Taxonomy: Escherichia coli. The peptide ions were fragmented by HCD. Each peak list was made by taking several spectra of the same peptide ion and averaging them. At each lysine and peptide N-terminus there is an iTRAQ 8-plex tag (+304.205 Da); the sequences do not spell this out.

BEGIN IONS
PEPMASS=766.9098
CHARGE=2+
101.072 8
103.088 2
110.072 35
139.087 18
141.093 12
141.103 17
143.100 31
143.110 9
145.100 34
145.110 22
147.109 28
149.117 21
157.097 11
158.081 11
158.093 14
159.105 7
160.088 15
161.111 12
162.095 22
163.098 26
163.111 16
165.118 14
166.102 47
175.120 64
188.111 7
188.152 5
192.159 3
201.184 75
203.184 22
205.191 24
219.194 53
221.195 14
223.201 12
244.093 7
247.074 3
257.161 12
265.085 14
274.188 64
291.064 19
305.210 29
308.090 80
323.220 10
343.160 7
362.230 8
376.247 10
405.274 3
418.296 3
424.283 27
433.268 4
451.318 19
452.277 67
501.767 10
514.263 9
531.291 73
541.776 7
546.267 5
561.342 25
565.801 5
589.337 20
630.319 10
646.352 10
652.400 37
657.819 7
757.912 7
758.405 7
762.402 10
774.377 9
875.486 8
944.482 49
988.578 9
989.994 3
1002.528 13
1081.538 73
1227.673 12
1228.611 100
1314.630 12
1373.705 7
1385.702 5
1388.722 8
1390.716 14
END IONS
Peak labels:
* 101.072 = Imm-Q
* 110.072 = Imm-H
* 158.093 = y1-NH3+
* 175.120 = y1+
* 257.161 = y2-NH3+
* 274.188 = y2+
* 305.210 = intact tag
* 424.283 = a1+
* 452.277 = b1+
* 501.767 = b6++
* 514.263 = y4-NH3+
* 531.291 = y4+
* 561.342 = a2+
* 565.801 = b7++
* 589.337 = b2+
* 630.319 = b8++
* 646.352 = b3+
* 757.912 = p-H2O++
* 758.405 = p-NH3++
* 774.377 = y6+
* 944.482 = y8+
* 1002.528 = b6+
* 1081.538 = y9+
Leading candidate: FHGLQDQEVR - secure, 99%
Modified residues: only the fixed ones
Source protein: Lysine--tRNA ligase, heat inducible (lysU, P0A8N5)
Organism: Escherichia coli